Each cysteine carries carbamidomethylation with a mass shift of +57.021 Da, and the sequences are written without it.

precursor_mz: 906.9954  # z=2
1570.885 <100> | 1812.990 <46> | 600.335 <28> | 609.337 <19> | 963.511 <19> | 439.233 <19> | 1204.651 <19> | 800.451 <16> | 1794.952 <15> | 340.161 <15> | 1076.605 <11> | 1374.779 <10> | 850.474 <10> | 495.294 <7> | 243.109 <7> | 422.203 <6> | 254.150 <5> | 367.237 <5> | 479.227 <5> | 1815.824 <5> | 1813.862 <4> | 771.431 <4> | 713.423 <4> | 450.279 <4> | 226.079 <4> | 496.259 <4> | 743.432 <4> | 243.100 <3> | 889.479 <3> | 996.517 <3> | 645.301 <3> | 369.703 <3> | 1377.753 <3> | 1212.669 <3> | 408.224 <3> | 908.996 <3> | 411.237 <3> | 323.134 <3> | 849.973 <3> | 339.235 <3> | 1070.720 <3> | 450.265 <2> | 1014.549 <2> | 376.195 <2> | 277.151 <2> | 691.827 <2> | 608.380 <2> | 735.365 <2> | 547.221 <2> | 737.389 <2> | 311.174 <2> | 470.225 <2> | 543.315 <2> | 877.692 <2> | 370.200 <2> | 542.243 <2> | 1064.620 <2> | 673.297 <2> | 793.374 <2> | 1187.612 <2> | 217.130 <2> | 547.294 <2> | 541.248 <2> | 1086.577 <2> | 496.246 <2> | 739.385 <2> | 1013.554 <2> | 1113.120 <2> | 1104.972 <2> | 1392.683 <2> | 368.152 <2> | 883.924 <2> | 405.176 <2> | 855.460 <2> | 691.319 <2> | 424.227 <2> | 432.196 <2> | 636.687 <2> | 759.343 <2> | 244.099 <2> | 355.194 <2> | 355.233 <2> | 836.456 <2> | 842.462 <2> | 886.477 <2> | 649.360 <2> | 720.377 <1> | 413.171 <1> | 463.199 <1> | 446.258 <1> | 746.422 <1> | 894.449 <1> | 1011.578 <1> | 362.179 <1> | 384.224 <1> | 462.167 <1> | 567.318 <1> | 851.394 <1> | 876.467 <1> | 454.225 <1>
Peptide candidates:
1. NQPVGIQLYSLGPDLAK [confident]
PTMs: none; Molecular formula: C82H133N21O25; Mass error: -1.0 ppm; Share of listed intensity explained: 70%; Protein's organism: Caulobacter vibrioides; Observed mass: 1811.976 Da; Residues whose order the peaks leave open: D14-K17
Fragment assignments: b2-NH3 226.08; b2 243.11; int PVG 254.15; b3-NH3 323.13; b3 340.16; int IQL 355.23; a4 411.24; b4-NH3 422.20; b4 439.23; y4 446.26; b5-NH3 479.23; int PVGIQ 495.29; b5 496.25; y5 543.32; y6 600.34; int PVGIQL 608.38; b6 609.34; y7 713.42; b7-NH3 720.38; b7 737.39; y8 800.45; y16(2+) 849.97; b8 850.47; y9 963.51; b9-NH3 996.52; b9 1013.55; y10 1076.61; y11-NH3 1187.61; y11 1204.65; y13 1374.78; y15 1570.89; prec 1812.99

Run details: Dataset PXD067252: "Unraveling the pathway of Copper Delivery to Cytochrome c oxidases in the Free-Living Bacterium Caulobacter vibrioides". Species: Caulobacter vibrioides NA1000. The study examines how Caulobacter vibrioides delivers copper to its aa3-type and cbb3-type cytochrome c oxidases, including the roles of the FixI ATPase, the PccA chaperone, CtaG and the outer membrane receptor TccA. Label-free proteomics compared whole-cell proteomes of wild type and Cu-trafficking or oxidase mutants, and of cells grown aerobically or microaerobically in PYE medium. Digested with trypsin. Note that the instrument was timsTOF Pro.